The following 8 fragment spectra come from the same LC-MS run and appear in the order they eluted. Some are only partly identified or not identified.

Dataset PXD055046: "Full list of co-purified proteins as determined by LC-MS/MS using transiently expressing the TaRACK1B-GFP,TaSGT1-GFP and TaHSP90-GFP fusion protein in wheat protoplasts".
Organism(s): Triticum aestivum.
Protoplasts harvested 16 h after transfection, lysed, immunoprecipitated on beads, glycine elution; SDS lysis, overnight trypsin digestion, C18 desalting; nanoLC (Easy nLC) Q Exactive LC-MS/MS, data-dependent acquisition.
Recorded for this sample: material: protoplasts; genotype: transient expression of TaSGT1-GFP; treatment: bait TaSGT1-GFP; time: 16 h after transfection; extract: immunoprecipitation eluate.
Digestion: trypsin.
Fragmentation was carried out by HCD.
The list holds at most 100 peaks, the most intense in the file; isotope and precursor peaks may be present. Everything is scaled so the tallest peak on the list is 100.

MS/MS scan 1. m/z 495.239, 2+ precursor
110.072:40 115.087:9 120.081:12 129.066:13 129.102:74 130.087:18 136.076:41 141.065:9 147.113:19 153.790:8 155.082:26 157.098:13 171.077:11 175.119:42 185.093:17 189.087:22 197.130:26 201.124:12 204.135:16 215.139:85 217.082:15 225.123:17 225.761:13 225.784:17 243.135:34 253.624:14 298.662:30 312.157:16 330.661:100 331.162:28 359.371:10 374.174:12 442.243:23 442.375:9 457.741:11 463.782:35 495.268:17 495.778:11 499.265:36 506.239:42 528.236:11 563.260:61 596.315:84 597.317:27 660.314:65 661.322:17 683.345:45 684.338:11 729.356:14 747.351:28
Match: ELSPGPSM(ox)R
P(correct): 0.85
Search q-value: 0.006
Residues whose order the peaks leave open: E1-L2, P6-M8
Peak annotations: y1 +R 175.119, y4 +PSM(ox) 506.239, y4^2+ 253.624, y5 +G 563.260, y6 +P 660.314, y6^2+ 330.661, y7 +S 747.351, y7^2+ 374.174, b2 +EL 243.135, y4-CH4SO 442.243, y5-CH4SO 499.265, y6-CH4SO 596.315, y6-CH4SO^2+ 298.662, y7-CH4SO 683.345, b2-H2O 225.123, b3-H2O 312.157, a2 215.139, int PG 155.082, int SP-CO 157.098, int SP 185.093, int LS 201.124, y6^2+ 13C 331.162, y6-CH4SO 13C 597.317, y6 13C 661.322

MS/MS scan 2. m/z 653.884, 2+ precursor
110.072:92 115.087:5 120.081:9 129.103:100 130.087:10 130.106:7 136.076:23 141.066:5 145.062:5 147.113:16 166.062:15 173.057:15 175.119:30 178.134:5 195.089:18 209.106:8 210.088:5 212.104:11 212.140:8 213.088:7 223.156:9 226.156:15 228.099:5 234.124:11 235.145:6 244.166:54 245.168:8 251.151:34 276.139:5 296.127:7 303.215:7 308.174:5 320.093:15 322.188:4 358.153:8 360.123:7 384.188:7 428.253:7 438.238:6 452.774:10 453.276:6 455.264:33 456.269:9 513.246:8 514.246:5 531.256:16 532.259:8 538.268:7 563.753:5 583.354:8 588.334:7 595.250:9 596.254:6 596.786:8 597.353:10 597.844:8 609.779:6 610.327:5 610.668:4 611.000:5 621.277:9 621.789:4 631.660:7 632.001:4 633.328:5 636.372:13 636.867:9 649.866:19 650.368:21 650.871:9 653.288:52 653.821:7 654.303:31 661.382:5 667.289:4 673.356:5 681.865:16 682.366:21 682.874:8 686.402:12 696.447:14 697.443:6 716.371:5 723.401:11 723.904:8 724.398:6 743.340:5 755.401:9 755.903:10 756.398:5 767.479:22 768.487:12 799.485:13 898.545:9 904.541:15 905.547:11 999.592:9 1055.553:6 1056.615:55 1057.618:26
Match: LHGTVIGQQVVR
P(correct): 0.90
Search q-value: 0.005
Residues whose order the peaks leave open: G7-V11
Peak annotations: y1 +R 175.119, y6 686.402, y7 +I 799.485, y8 +V 898.545, y9 +T 999.592, y10 +G 1056.615, y11^2+ +H 597.353, b2 +LH 251.151, b3 +G 308.174, y11-H2O^2+ 588.334, a2 223.156, int QQVV 455.264, imm(H) 110.072, int QQVV 13C 456.269, y10 13C 1057.618

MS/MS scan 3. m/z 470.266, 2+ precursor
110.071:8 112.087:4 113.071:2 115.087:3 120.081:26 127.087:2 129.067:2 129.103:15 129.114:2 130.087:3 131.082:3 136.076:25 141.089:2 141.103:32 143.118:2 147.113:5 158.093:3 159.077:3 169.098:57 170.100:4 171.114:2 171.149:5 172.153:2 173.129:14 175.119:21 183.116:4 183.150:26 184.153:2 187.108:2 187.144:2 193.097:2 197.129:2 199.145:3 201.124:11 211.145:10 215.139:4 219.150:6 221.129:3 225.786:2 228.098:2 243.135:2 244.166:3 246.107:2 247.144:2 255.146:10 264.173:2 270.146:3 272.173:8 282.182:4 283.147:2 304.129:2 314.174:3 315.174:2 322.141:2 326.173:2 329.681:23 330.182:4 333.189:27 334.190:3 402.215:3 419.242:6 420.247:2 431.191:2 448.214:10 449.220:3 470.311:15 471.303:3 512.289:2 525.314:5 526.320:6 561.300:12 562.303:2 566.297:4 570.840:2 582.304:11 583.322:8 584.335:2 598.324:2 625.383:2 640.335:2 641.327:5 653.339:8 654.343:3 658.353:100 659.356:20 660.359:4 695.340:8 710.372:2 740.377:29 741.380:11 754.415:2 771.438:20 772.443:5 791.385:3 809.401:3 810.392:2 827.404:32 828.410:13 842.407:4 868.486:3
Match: APLPLDGTR
P(correct): 0.98
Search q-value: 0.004
Residues whose order the peaks leave open: G7-T8
Peak annotations: y1 +R 175.119, y3 +GT 333.189, y4 +D 448.214, y5 +L 561.300, y6 +P 658.353, y6^2+ 329.681, y7 +L 771.438, y8 +P 868.486, b2 +AP 169.098, b3 +L 282.182, y1-NH3 158.093, y4-NH3 431.191, y6-NH3 641.327, y7-NH3 754.415, b3-H2O 264.173, a2 141.103, int GT-CO 131.082, int GT 159.077, int PL-CO 183.150, int PL 211.145, int PLD 326.173, imm(R-NH3) 112.087, imm(R) 129.114, b2 13C 170.100, int PL-CO 13C 184.153, y6^2+ 13C 330.182, y3 13C 334.190, y4 13C 449.220, y5 13C 562.303, y6 13C 659.356, y6 13C2 660.359, y7 13C 772.443

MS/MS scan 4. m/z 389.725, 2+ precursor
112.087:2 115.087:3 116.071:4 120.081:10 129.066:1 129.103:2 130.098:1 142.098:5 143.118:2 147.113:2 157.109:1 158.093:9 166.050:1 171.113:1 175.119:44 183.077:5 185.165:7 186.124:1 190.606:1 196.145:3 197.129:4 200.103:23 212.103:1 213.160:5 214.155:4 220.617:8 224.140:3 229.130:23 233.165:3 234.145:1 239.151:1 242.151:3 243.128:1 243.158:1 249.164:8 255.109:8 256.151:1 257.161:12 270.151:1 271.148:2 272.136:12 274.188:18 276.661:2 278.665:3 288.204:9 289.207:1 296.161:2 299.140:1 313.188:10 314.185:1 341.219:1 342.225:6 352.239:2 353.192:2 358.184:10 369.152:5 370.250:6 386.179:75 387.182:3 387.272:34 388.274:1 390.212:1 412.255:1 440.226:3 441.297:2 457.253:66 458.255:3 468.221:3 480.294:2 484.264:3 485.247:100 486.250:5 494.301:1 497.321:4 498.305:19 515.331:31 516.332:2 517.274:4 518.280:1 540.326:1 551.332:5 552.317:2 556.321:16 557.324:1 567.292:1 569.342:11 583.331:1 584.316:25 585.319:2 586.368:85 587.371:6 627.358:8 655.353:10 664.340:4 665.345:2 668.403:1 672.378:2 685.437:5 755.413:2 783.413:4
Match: not identified

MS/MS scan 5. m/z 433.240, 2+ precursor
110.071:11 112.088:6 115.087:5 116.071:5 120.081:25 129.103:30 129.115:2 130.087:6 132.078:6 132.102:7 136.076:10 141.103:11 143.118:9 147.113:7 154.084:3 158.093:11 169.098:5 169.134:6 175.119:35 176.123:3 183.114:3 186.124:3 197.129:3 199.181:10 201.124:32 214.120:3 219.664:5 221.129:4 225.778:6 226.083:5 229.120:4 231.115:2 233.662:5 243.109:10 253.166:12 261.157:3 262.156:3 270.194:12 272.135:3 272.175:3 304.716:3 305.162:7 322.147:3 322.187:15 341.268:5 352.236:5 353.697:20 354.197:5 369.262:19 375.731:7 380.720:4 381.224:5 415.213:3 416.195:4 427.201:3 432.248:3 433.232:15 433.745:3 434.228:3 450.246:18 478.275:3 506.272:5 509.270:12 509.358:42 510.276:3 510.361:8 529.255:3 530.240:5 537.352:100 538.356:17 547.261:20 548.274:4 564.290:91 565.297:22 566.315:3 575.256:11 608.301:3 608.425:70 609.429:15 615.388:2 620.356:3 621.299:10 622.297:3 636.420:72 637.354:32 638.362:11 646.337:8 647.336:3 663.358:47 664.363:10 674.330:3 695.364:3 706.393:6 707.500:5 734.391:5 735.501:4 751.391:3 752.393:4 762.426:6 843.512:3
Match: unassigned

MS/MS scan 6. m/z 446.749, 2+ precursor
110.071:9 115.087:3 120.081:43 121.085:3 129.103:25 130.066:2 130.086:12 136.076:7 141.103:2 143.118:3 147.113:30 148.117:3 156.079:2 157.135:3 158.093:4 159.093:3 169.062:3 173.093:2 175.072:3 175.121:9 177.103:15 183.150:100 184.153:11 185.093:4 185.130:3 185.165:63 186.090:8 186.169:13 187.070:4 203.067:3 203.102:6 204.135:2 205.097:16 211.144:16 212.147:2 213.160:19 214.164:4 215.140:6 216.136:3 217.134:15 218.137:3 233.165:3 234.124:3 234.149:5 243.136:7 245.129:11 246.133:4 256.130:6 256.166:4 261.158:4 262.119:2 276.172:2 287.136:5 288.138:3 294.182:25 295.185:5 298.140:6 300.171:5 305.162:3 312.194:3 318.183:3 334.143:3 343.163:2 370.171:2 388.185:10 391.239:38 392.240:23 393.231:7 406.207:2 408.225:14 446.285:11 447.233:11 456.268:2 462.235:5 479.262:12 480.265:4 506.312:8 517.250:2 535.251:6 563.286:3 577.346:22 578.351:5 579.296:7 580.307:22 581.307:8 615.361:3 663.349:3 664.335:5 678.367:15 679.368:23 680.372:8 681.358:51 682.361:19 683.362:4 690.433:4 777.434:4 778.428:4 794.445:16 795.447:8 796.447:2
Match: DSIALAFR
P(correct): 0.75
Peak annotations: y1 +R 175.121, y3 +AF 393.231, y4 +L 506.312, y5 +A 577.346, y6 +I 690.433, b2 +DS 203.067, y1-NH3 158.093, y2-NH3 305.162, b3-H2O 298.140, a2 175.072, imm(F) 120.081, imm(F) 13C 121.085, y5 13C 578.351

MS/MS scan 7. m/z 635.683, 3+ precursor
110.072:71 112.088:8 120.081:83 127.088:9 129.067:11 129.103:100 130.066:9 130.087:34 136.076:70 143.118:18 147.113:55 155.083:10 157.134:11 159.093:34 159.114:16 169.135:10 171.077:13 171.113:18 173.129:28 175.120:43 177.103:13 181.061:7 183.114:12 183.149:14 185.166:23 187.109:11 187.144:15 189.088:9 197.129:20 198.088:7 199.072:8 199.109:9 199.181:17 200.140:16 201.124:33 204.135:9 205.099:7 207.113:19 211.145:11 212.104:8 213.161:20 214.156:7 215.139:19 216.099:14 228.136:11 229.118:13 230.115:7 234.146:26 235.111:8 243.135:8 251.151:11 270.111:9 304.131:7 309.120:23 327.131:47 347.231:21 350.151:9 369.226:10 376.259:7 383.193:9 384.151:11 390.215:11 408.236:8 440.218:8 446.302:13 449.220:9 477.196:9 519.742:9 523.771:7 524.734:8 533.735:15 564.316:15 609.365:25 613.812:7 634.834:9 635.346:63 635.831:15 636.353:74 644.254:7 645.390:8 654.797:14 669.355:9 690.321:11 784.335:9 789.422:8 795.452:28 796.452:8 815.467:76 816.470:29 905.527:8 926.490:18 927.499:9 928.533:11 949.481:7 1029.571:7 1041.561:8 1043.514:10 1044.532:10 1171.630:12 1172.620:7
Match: unassigned

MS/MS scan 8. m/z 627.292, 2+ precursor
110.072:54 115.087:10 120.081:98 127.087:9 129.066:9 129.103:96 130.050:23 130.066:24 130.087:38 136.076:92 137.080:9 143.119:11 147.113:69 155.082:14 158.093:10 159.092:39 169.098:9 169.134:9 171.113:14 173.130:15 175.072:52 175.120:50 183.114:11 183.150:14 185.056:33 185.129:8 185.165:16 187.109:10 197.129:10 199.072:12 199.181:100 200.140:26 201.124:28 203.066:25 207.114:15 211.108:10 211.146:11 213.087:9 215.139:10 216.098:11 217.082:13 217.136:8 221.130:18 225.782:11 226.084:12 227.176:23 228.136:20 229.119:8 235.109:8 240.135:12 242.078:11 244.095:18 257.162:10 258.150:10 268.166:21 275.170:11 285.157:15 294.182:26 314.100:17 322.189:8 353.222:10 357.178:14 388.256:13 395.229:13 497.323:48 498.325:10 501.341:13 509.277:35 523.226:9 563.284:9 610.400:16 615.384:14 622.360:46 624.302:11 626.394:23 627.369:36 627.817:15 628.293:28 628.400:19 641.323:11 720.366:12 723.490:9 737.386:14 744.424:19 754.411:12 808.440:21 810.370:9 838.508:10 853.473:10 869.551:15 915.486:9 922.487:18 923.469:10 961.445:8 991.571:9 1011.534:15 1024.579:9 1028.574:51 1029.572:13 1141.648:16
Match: DSENWLNTFK
P(correct): 0.99
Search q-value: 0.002
Residues whose order the peaks leave open: D1-S2
Peak annotations: y1 +K 147.113, y2 +F 294.182, y3 +T 395.229, y4 +N 509.277, y5 +L 622.360, y6 +W 808.440, y7 +N 922.487, b2 +DS 203.066, y1-H2O 129.103, y1-NH3 130.087, b2-H2O 185.056, b3-H2O 314.100, a2 175.072, imm(F) 120.081, imm(W) 159.092